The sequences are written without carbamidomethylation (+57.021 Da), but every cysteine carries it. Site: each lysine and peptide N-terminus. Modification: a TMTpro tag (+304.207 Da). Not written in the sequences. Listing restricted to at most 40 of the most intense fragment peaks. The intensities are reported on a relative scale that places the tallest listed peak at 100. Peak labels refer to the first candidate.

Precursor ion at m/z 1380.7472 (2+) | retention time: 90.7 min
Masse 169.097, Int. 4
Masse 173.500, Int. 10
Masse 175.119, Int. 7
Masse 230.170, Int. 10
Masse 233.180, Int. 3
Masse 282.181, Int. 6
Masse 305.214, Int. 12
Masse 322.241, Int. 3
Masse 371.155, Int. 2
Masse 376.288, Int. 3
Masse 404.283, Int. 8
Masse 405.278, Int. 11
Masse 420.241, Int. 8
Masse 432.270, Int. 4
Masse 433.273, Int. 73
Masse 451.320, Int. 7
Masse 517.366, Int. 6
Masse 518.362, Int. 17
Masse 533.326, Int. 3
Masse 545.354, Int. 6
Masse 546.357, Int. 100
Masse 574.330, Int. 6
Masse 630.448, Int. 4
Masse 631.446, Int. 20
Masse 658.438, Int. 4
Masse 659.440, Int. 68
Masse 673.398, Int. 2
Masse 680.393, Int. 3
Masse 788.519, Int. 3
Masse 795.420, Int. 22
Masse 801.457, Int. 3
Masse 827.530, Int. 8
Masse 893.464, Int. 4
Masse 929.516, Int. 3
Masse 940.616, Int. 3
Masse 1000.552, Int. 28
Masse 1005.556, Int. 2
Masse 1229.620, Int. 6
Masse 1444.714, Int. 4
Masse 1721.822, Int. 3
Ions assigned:
y1: 175.119
y5: 574.330
y6: 673.398
y7: 801.457
y8: 929.516
y9: 1000.552
y12: 1229.620
y14: 1444.714
y16: 1721.822
b1: 433.273
b2: 546.357
b3: 659.440
b5: 827.530
b6: 940.616
a1: 405.278
a2: 518.362
a3: 631.446
int PA: 169.097
int IPA: 282.181
tag ion: 305.214
ID: QLIPALVNYSQGGDAQQVSQAIR
Confidence in the match: 0.99
Molecular formula: C114[13C]7H199N33[15N]2O38 | Mass error: -3.3 ppm | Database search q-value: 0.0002 | Protein match: Vacuolar protein sorting-associated protein 18 homolog (Vps18, F7F0E9) | Protein positions: 625-647 | Species: Rattus norvegicus | Measured neutral mass: 2759.480 Da | Residues whose order the peaks leave open: P4-A5, N8-Y9, S10-Q11, G12-D14, S19-I22

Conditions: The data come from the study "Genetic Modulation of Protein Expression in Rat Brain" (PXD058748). The origin of the sample is Rattus norvegicus. The sample: material: whole brain. Peptides were produced with trypsin as the protease. Measured on Orbitrap Fusion (HCD).